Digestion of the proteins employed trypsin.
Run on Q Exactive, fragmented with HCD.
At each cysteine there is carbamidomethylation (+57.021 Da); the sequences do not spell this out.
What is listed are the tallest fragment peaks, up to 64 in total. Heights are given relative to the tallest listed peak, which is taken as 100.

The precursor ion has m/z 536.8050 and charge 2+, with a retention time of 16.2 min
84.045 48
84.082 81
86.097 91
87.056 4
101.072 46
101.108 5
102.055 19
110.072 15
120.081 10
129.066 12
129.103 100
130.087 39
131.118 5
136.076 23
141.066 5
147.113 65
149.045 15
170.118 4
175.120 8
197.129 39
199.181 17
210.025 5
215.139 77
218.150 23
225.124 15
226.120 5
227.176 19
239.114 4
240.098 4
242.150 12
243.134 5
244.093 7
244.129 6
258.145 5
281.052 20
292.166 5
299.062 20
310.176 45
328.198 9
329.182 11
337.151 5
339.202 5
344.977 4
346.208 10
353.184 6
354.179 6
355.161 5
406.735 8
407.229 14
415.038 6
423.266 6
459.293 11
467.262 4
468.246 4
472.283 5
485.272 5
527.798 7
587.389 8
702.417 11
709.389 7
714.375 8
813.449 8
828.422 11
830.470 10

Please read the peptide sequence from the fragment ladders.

The 2+ precursor ion, m/z 536.8050, has neutral mass 1071.595 Da.

In the y series, reading runs from the C-terminus and begins at water plus a proton (19.018):
y1 147.113: +128.095 = K
y2 218.150: +71.037 = A
y3 346.208: +128.058 = Q
y4 459.293: +113.085 = L/I
y5 587.389: +128.096 = K
y6 702.417: +115.028 = D
y7 830.470: +128.053 = Q
What remains between the final y ion and the whole peptide (MH+)? 242.13 = a gap consistent with E + L/I, or K + N

Partial sequence: [gap 242.13]QDKLQAK. I and L are not distinguished.

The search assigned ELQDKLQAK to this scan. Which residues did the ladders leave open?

The gap of 242.13 is EL, calculated 242.127.
Calculated mass 1071.592 Da; observed 1071.595 Da.

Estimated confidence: secure
Fragment assignments: 147.113 [y1], 218.150 [y2], 346.208 [y3], 459.293 [y4], 587.389 [y5], 702.417 [y6], 830.470 [y7], 472.283 [y8^2], 243.134 [b2], 129.103 [y1-H2O], 130.087 [y1-NH3], 328.198 [y3-H2O], 329.182 [y3-NH3], 813.449 [y7-NH3], 406.735 [y7-H2O^2], 407.229 [y7-NH3^2], 225.124 [b2-H2O], 353.184 [b3-H2O], 709.389 [b6-H2O], 102.055 [a1], 215.139 [a2], 527.798 [p-H2O^2], 485.272 [internal LQDK], 84.045 [immonium E-H2O], 84.082 [immonium K-NH3], 86.097 [immonium L/I], 101.072 [immonium Q], 101.108 [immonium K]